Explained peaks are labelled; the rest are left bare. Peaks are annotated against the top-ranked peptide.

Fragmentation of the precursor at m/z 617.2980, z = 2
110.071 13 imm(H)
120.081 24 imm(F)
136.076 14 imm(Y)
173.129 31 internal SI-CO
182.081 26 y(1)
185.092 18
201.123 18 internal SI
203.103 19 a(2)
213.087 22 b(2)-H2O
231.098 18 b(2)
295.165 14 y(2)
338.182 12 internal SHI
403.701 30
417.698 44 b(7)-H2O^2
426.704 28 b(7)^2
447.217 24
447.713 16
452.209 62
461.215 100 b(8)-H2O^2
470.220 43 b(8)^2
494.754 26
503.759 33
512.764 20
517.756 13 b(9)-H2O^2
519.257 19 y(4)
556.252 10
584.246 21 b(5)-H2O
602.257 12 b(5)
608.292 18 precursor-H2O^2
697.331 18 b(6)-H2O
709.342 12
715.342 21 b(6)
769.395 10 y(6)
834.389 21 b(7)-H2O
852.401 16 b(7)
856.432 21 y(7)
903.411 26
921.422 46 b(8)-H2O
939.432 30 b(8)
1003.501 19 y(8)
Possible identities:
1. ETFSHIHSIY (confidence 99%)
PTMs: none
Chemical formula: C57H80N14O17
Error: -0.9 ppm
Species: Homo sapiens
Neutral mass: 1232.581 Da
Stretches of unproven order: E1-T2

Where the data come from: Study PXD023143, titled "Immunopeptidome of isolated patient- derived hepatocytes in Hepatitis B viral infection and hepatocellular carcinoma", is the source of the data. Source species: Homo sapiens. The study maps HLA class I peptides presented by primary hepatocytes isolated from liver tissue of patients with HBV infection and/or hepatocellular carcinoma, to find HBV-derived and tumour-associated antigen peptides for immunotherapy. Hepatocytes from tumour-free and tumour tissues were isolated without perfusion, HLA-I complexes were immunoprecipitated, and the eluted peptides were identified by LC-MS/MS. Sample details: extract: HLA-I bound peptides (immunoprecipitation). Data were acquired on peptides that had not been treated with a protease. Precursors were fragmented using HCD; instrument: Orbitrap Fusion Lumos.